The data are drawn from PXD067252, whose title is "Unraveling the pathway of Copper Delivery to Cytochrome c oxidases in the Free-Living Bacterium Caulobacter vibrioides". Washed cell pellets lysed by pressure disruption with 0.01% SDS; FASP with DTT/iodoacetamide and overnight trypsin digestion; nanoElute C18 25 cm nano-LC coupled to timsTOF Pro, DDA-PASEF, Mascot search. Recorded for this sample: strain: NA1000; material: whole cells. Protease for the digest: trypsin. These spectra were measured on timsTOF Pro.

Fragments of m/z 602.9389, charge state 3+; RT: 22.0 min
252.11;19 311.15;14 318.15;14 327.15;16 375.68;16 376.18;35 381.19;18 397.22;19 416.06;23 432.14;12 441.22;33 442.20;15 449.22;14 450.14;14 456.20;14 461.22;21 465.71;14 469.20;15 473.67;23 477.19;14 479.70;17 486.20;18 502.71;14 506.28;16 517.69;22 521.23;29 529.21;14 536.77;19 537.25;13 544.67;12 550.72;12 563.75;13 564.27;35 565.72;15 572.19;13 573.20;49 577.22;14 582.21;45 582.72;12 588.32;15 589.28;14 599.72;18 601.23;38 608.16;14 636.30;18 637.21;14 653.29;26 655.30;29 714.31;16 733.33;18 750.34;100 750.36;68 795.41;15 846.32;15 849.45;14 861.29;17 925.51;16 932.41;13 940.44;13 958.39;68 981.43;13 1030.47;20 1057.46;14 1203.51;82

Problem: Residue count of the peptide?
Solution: The peptide is 16 residues long.

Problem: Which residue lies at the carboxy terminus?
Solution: Arginine (R)

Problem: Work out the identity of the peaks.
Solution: 441.22 = y3; 327.15 = y5++; 750.36 = y6; 375.68 = y6++; 252.11 = b3; 486.20 = b5; 601.23 = b6; 714.31 = b7; 958.39 = b9; 479.70 = b9++; 1057.46 = b10; 318.15 = y5-H2O++; 733.33 = y6-NH3

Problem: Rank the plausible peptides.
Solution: GGHYADIDEVPPDHER
Certainty: almost certain

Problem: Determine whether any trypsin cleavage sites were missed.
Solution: No missed cleavages.

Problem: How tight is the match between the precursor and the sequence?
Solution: That is an error of -1.1 ppm, since the calculated m/z is 602.9396.

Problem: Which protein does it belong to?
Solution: Uncharacterized protein (CCNA_00551, A0A0H3C734), residues 53 to 68.